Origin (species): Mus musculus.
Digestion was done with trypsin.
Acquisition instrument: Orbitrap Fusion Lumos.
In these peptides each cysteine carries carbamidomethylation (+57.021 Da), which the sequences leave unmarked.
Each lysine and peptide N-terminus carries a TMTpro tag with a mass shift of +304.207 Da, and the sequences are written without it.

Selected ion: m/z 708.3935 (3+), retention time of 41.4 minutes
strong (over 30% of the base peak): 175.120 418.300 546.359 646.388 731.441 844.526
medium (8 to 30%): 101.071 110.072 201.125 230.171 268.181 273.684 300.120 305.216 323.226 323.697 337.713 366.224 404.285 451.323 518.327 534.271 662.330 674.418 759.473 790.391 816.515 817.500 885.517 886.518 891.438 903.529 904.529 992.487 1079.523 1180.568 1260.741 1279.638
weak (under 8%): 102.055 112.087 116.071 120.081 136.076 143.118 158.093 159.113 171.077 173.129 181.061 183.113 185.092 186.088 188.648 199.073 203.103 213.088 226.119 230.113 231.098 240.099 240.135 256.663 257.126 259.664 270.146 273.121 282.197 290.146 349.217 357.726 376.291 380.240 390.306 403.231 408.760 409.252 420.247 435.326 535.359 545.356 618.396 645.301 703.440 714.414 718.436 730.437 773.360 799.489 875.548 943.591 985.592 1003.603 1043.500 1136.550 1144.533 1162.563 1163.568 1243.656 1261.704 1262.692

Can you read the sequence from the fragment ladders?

The precursor ion (m/z 708.3935, charge 3+) has a neutral mass of 2122.159 Da.

Series: y; read from: C-terminus; start: water plus a proton (19.018):
y1 175.120: +156.102 = R
y2 290.146: +115.026 = D
y3 403.231: +113.085 = L/I
y4 534.271: +131.040 = M
y5 662.330: +128.059 = Q
y6 790.391: +128.061 = Q
y7 891.438: +101.047 = T
y8 992.487: +101.049 = T
y9 1079.523: +87.036 = S
y10 1180.568: +101.045 = T
y11 1279.638: +99.070 = V
Final y -> MH+: 843.53 = a stretch that the mass alone does not identify

Take a proton (1.007) as the start and read the b series from the N-terminus:
b1 418.300: +417.293 = L/I with the terminal +304.21
b2 546.359: +128.059 = Q
b3 674.418: +128.059 = Q
b4 731.441: +57.023 = G
b5 844.526: +113.085 = L/I
b6 943.591: +99.065 = V

The spectrum is assigned to LQQGIVTSTTQQMIDR, calculated mass 2122.138 Da. Telling L from I takes more than these masses.

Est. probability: 0.90
What each peak is:
101.071  Q immonium
112.087  R-NH3 immonium
158.093  y1-NH3
173.129  internal VT-CO
175.120  y1
183.113  internal VT-H2O
185.092  internal TT-H2O
186.088  internal QG
201.125  internal VT
203.103  internal TT
230.113  internal TQ
257.126  internal QQ
273.121  y2-NH3
290.146  y2
305.216  cleaved tag
390.306  a1
403.231  y3
418.300  b1
534.271  y4
546.359  b2
645.301  y5-NH3
662.330  y5
674.418  b3
714.414  b4-NH3
731.441  b4
773.360  y6-NH3
790.391  y6
844.526  b5
891.438  y7
943.591  b6
992.487  y8
1079.523  y9
1162.563  y10-H2O
1163.568  y10-H2O M+1
1180.568  y10
1279.638  y11